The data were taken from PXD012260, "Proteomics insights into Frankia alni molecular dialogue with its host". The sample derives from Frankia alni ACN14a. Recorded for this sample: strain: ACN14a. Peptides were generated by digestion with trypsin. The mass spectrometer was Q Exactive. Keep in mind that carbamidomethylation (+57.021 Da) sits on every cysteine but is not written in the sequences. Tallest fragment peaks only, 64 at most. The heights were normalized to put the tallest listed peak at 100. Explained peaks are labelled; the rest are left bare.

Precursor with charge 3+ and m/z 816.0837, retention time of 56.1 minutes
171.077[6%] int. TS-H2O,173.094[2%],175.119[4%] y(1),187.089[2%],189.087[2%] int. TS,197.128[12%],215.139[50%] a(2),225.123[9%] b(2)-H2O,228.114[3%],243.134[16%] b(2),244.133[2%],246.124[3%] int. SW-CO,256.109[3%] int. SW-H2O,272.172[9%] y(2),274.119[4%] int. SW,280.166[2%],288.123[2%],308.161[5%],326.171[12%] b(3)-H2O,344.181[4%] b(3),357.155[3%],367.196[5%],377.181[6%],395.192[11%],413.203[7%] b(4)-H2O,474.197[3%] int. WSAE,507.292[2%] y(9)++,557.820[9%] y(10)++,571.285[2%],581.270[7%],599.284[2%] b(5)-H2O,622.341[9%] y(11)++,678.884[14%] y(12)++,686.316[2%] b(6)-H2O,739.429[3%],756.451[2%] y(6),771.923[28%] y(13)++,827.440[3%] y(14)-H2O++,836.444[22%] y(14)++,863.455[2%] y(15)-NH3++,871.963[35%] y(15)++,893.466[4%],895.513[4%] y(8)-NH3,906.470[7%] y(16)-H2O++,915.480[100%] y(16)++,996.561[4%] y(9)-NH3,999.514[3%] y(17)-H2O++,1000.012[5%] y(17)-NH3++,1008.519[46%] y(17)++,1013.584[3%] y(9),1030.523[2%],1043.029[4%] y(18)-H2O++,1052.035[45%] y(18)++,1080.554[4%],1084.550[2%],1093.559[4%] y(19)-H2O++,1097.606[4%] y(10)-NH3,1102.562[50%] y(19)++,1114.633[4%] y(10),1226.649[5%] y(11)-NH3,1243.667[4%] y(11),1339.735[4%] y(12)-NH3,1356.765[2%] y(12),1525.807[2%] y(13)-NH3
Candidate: ELTSWSAEWLETTGVNTLRPR, almost certain
PTMs: none
Chemical formula: C108H168N30O35
Monoisotopic mass: 2445.2288 Da
Intensity explained: 87%
Bond coverage: 14 of 20
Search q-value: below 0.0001
From protein: Aminopeptidase N (FRAAL1858, Q0RPM3)
Neutral mass: 2445.229 Da
Order not fixed by the main ion series: E1-L2, T13-V15, N16-R19